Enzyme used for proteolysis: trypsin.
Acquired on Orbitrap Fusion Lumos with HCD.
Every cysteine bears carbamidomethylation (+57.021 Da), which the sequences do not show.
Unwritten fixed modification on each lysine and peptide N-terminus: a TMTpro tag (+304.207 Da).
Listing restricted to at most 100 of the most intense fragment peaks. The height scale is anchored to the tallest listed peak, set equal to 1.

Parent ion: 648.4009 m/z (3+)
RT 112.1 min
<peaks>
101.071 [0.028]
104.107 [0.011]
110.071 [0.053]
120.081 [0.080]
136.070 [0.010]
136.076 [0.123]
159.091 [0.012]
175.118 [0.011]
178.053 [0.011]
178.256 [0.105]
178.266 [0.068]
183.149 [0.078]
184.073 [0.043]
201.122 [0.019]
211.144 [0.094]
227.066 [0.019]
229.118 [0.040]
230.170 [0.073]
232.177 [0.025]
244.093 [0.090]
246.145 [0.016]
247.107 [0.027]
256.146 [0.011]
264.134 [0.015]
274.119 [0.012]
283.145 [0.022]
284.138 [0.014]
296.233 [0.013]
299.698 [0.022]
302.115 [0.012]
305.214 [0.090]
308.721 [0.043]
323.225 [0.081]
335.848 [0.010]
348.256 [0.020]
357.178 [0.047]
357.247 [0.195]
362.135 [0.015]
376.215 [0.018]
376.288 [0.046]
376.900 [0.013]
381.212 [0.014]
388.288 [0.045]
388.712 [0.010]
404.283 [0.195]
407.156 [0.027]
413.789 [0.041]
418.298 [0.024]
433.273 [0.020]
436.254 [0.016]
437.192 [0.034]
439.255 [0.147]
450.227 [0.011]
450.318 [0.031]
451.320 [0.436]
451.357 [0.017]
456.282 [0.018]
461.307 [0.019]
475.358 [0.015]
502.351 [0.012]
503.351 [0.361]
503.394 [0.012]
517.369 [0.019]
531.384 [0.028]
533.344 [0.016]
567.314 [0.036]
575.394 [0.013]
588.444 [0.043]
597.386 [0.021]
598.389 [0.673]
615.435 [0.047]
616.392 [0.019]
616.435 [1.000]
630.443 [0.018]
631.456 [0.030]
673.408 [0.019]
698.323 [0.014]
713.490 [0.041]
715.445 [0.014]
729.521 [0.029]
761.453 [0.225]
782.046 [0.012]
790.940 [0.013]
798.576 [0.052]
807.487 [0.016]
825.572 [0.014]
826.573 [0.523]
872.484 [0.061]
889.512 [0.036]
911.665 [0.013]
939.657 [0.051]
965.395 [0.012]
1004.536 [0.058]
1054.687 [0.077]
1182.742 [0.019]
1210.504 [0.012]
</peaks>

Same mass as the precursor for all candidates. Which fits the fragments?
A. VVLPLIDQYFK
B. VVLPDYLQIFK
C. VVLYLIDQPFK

Answer: A (VVLPLIDQYFK). Matched b and y ion counts: 14 for A, 7 for B and 6 for C.

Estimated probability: 99%
Peaks accounted for:
101.071  Imm-Q
120.081  Imm-F
136.076  Imm-Y
183.149  LP-CO internal
201.122  ID-CO internal
211.144  LP internal
229.118  ID internal
244.093  DQ internal
299.698  y2²⁺
305.214  intact tag
357.178  IDQ internal
376.288  a1
404.283  b1
407.156  DQY internal
439.255  PLID internal
451.320  y1
475.358  a2
503.351  b2
567.314  PLIDQ internal
588.444  a3
598.389  y2
616.435  b3
713.490  b4
761.453  y3
798.576  a5
826.573  b5
872.484  y4-NH3
889.512  y4
911.665  a6
939.657  b6
1004.536  y5
1054.687  b7
1182.742  b8